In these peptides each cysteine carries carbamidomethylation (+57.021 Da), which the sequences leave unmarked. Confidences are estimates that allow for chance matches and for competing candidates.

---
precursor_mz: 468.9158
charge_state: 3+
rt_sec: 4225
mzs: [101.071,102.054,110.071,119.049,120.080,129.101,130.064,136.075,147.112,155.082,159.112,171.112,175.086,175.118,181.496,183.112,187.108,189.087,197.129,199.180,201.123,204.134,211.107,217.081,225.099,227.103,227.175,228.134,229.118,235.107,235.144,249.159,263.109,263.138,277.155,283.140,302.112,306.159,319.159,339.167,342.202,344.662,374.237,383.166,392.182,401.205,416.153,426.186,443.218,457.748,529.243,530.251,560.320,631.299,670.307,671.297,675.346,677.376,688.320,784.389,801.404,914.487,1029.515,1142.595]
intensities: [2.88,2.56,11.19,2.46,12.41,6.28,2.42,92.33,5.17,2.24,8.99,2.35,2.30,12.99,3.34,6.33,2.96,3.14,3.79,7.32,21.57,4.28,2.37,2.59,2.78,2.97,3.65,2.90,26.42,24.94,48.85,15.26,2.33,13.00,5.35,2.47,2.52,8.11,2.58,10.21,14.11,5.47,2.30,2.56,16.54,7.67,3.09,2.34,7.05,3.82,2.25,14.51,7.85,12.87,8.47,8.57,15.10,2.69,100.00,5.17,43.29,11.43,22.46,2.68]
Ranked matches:
* VYLDLLGTSHMR [99%]
Modifications: none | Molecular formula: C62H101N17O18S | Order not shown by the fragments: V1-Y2
Fragment matches: imm(H) = 110.071 | imm(Y) = 136.075 | int. LG = 171.112 | y1 = 175.118 | int. TS = 189.087 | int. LL-CO = 199.180 | int. LD-CO = 201.123 | int. SH = 225.099 | int. LL = 227.175 | int. LD = 229.118 | a2 = 235.144 | int. YL-CO = 249.159 | b2 = 263.138 | int. YL = 277.155 | y2 = 306.159 | int. LDL = 342.202 | y6++ = 344.662 | int. GTSH = 383.166 | int. YLD = 392.182 | y7++ = 401.205 | y3 = 443.218 | y8++ = 457.748 | y4 = 530.251 | y5 = 631.299 | y6-H2O = 670.307 | y6-NH3 = 671.297 | y6 = 688.320 | y7 = 801.404 | y8 = 914.487 | y9 = 1029.515 | y10 = 1142.595

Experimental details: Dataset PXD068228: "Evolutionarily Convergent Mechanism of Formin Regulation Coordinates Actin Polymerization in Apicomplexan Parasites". Sample species: Toxoplasma gondii ME49. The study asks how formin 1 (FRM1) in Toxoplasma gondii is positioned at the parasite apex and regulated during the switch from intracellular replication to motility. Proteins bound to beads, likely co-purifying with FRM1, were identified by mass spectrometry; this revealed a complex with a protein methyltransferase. The sample: strain: ME49; extract: in-gel tryptic digest. Cleaved with trypsin. The mass spectrometer was Orbitrap Eclipse.